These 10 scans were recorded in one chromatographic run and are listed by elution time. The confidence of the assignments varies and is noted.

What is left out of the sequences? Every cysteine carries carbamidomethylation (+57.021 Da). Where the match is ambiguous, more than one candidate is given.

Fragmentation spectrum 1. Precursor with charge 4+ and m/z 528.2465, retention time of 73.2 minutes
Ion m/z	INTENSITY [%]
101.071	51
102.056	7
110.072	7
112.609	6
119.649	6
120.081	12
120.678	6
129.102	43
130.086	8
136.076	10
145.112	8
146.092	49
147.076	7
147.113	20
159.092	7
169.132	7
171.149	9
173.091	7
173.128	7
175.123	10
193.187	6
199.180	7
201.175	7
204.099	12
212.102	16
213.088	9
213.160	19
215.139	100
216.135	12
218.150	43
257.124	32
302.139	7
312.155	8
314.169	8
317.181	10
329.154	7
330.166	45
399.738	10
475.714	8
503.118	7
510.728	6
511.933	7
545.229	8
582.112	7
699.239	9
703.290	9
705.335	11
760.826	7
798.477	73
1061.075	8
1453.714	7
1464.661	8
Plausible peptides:
#1 LSKEDQDTLENMDKEDAK at M+1 (prob. 0.55)
Fragment assignments: Imm-Q = 101.071 | Imm-E = 102.056 | y1-H2O = 129.102 | y1-NH3 = 130.086 | y1 = 147.113 | a2 = 173.128 | y2 = 218.150 | y8++ = 475.714 | y6 = 705.335

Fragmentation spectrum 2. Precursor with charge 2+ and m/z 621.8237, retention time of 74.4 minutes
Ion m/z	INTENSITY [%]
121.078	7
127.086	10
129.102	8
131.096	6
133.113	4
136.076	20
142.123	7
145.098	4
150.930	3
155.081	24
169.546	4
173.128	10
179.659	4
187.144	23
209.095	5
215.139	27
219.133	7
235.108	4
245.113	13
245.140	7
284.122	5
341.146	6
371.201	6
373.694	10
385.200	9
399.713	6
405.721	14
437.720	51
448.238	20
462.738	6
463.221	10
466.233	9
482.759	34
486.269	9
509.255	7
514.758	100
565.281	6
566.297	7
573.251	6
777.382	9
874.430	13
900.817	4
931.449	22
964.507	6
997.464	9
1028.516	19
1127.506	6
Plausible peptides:
#1 ITPGPGEKPM[+15.9949]IS (prob. 0.99)
Fragment assignments: int(PG-CO) = 127.086 | int(PG) = 155.081 | a2 = 187.144 | b2 = 215.139 | y2 = 219.133 | int(PGE) = 284.122 | int(GPGE) = 341.146 | y8-CH4SO++ = 405.721 | y8++ = 437.720 | y4 = 463.221 | y9++ = 466.233 | y10-CH4SO++ = 482.759 | y10++ = 514.758 | y11++ = 565.281 | int(PGPGEK) = 566.297 | y7 = 777.382 | y8 = 874.430 | y9 = 931.449 | y10-CH4SO = 964.507 | y10 = 1028.516

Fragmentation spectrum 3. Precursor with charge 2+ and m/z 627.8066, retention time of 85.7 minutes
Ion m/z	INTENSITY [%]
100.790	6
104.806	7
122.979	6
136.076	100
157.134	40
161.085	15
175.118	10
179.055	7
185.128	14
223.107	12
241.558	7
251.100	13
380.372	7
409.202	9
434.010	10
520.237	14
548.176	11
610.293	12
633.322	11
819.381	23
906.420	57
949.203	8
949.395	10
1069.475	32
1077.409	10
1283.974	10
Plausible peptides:
#1 ALYSGEIESER at M+1 (prob. 0.99)
Fragment assignments: Imm-Y = 136.076 | a2 = 157.134 | y1 = 175.118 | b2 = 185.128 | int(YS-CO) = 223.107 | int(YS) = 251.100 | y4 = 520.237 | y5 = 633.322 | y7 = 819.381 | y8 = 906.420 | y9 = 1069.475

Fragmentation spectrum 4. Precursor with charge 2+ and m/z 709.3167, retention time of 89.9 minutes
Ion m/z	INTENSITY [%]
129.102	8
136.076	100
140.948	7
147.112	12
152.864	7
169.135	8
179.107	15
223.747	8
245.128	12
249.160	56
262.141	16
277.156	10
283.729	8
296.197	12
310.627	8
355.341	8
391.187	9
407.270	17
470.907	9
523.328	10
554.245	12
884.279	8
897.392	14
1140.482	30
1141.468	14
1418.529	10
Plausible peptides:
#1 YLNEDEVYEDK at M+1 (prob. 0.99)
Fragment assignments: y1-H2O = 129.102 | Imm-Y = 136.076 | y1 = 147.112 | a2 = 249.160 | y2 = 262.141 | b2 = 277.156 | y3 = 391.187 | y4 = 554.245 | y7 = 897.392 | y9 = 1140.482

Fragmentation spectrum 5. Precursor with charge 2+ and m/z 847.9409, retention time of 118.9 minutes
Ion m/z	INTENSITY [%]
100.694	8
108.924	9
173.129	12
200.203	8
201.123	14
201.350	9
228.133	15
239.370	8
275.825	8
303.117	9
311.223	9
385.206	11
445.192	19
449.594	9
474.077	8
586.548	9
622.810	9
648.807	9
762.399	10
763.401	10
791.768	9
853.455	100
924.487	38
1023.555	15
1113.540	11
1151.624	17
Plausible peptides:
#1 SIEDVQVAPPQAGEVR (prob. 0.90)
Fragment assignments: a2 = 173.129 | b2 = 201.123 | int(VQ) = 228.133 | b4 = 445.192 | y8 = 853.455 | y9 = 924.487 | y10 = 1023.555 | y11 = 1151.624

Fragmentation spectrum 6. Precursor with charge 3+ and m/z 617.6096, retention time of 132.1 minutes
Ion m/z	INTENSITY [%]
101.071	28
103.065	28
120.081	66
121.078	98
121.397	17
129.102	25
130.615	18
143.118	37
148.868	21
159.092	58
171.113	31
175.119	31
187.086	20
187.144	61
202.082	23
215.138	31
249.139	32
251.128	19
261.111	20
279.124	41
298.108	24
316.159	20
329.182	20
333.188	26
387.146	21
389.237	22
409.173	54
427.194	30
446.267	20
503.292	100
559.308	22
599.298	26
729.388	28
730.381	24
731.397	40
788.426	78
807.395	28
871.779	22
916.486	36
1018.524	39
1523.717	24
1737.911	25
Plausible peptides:
#1 GSNNESWCQGLDGLASR (prob. 0.90)
Fragment assignments: Imm-Q = 101.071 | Imm-W = 159.092 | y1 = 175.119 | y3-NH3 = 316.159 | int(GLAS) = 329.182 | y3 = 333.188 | y4 = 446.267 | y5 = 503.292 | y7 = 731.397 | y8 = 788.426 | y9 = 916.486

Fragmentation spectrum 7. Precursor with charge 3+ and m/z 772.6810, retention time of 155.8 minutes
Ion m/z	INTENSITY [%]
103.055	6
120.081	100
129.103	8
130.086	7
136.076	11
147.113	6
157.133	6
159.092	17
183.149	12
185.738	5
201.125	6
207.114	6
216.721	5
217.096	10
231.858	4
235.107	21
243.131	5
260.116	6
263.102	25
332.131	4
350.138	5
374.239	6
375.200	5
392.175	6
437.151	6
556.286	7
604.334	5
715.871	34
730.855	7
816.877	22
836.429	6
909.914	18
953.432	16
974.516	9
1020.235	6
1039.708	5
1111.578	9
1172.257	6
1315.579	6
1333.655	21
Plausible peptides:
#1 FDFSWGDDAYHQETLENLK at M+1 (prob. 0.99)
Fragment assignments: Imm-F = 120.081 | y1-H2O = 129.103 | y1-NH3 = 130.086 | Imm-Y = 136.076 | y1 = 147.113 | Imm-W = 159.092 | a2 = 235.107 | int(LE) = 243.131 | b2 = 263.102 | y3 = 374.239 | y9++ = 556.286 | y12++ = 730.855 | y14++ = 816.877 | y15++ = 909.914 | y16++ = 953.432 | y8 = 974.516 | y9 = 1111.578

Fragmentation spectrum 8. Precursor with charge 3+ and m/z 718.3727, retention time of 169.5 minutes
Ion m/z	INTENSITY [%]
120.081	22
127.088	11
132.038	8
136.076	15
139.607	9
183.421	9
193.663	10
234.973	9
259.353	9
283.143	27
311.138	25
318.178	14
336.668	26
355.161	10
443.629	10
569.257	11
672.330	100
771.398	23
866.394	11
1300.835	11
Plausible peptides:
#1 FYLEDANSTLLLVPGAEGNK at M+2 (prob. 0.60)
Fragment assignments: Imm-F = 120.081 | Imm-Y = 136.076 | a2 = 283.143 | b2 = 311.138 | y3 = 318.178 | y7++ = 336.668 | int(PGAE) = 355.161 | y7 = 672.330 | y8 = 771.398

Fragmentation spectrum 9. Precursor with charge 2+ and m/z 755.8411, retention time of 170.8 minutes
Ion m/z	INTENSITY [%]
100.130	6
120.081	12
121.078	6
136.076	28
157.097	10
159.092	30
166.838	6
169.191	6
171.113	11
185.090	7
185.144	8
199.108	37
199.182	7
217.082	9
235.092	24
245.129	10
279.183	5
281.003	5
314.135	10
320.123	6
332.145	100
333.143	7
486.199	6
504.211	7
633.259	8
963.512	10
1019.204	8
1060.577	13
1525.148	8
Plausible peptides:
#1 DTWTFESQALPTD (prob. 0.90)
Fragment assignments: Imm-F = 120.081 | Imm-W = 159.092 | int(PT-CO) = 171.113 | int(PT) = 199.108 | b2 = 217.082 | y2 = 235.092 | y3-H2O = 314.135 | y3 = 332.145 | b4-H2O = 486.199 | b4 = 504.211 | b5-H2O = 633.259

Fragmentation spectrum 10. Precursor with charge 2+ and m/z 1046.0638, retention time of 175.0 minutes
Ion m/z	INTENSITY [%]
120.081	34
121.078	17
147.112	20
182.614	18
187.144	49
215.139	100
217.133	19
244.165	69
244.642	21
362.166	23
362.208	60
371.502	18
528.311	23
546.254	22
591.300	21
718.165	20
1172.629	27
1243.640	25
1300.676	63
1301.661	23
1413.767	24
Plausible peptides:
#1 TIFVDTLGASEDSIINGIPK at M+1 (prob. 0.90)
Fragment assignments: Imm-F = 120.081 | y1 = 147.112 | a2 = 187.144 | b2 = 215.139 | y2 = 244.165 | b3 = 362.208 | y5 = 528.311 | y11 = 1172.629 | y12 = 1243.640 | y13 = 1300.676 | y14 = 1413.767

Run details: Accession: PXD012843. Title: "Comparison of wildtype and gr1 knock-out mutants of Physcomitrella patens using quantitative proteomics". Origin (species): Physcomitrium patens. Recorded for this sample: material: protonema; treatment: high light; time: 1 h; mixed genotypes: wild type background (plastid roGFP2 sensor line) and gr1 knockout. Digestion: trypsin. Fragmentation was carried out by HCD, with Q Exactive as the instrument.